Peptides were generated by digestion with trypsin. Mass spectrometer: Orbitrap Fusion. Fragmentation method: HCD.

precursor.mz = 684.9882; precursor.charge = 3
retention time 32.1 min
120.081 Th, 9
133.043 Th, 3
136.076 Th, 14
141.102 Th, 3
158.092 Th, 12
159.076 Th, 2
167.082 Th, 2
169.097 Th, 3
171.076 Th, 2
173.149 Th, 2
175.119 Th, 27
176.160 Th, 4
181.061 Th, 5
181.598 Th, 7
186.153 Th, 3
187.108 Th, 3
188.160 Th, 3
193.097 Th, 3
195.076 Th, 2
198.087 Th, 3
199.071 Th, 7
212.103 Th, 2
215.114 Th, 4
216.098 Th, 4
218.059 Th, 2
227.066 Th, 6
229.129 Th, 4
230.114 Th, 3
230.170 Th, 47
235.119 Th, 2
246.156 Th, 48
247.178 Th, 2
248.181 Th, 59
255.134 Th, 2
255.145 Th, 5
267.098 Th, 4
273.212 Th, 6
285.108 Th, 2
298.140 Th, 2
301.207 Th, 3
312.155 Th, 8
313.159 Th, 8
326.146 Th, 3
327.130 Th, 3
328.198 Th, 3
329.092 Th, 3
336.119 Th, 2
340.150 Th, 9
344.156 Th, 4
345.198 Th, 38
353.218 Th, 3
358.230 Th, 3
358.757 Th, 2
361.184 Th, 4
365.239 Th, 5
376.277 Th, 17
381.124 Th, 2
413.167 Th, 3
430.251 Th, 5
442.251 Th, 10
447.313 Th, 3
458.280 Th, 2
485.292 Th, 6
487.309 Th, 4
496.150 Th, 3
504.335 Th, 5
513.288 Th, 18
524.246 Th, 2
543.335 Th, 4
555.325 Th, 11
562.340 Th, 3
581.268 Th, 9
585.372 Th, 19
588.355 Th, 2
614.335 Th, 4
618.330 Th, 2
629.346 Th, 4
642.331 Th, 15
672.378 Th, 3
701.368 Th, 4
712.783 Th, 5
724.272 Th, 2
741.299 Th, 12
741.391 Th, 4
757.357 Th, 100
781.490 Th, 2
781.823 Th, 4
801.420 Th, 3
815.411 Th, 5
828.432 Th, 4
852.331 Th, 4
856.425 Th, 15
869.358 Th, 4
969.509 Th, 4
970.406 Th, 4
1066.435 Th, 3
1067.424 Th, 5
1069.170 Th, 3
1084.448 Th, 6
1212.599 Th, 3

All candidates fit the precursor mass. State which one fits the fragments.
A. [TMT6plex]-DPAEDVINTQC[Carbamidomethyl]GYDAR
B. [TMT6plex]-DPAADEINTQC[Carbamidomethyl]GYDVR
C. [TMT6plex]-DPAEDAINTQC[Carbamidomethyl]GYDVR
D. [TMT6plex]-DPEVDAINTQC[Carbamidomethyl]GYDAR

A
Matching b and y ions: 16 for A, 4 for B, 6 for C and 13 for D.

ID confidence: firm, 99%
What each peak is:
immonium C(cam) 133.04
immonium Y 136.08
PA-CO internal 141.10
y1-NH3 158.09
PA internal 169.10
y1 175.12
NT-H2O internal 198.09
TQ-H2O internal 212.10
NT internal 216.10
C[Carbamidomethyl]G internal 218.06
y2-NH3 229.13
TQ internal 230.11
intact tag 230.17
y2 246.16
PAE internal 298.14
GYD internal 336.12
y3-NH3 344.16
b1 345.20
y3 361.18
C[Carbamidomethyl]GY internal 381.12
PAED internal 413.17
b2 442.25
a3 485.29
C[Carbamidomethyl]GYD internal 496.15
b3 513.29
y4 524.25
y5 581.27
a4 614.34
b4 642.33
y6-NH3 724.27
y6 741.30
b5 757.36
a6 828.43
y7-NH3 852.33
b6 856.43
y7 869.36
b7 969.51
y8 970.41
y9-H2O 1066.44
y9-NH3 1067.42
y9 1084.45